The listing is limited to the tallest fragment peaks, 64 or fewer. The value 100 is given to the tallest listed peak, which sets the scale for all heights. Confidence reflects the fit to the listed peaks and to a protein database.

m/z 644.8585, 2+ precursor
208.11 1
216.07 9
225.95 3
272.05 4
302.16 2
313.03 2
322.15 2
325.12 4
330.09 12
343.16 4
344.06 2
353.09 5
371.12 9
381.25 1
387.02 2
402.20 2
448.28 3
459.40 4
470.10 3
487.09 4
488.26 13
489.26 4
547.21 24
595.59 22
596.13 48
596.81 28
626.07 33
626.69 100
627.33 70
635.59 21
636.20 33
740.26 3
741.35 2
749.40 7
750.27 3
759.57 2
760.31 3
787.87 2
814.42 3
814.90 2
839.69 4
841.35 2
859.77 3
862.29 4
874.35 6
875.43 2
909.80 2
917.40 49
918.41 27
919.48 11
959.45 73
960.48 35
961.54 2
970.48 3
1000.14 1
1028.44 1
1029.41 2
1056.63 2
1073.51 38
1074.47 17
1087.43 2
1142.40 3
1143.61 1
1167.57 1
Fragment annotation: 448.28 = y4 | 749.40 = y7 | 862.29 = y8 | 959.45 = y9 | 1073.51 = y10 | 216.07 = b2 | 330.09 = b3 | 627.33 = b6 | 740.26 = b7 | 371.12 = b7^2+ | 841.35 = b8 | 970.48 = b9 | 1142.40 = b11 | 636.20 = precursor-H2O^2+ | 750.27 = y7 M+1 | 960.48 = y9 M+1 | 1074.47 = y10 M+1
ID: SKNPLSLTEATK
How sure: 0.99
Calculated mass: 1287.7034 Da | Mass error: -0.8 ppm | Protein's organism: Saccharomyces cerevisiae | Measured neutral mass: 1287.702 Da

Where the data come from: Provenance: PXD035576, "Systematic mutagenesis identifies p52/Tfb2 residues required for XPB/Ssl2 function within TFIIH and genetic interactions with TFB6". This one is from Saccharomyces cerevisiae. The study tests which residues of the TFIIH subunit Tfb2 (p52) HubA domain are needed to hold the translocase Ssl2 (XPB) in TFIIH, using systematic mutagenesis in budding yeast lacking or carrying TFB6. Recorded for this sample: material: Rad3-protein A immunoprecipitate (TFIIH) from whole-cell extract; medium: CSM minus leucine; extract: IgG pull-down, TEV elution, trypsin digest. The proteins underwent trypsin digestion. Note that the instrument was Orbitrap Eclipse. Fragment m/z values are accurate only to about 0.5.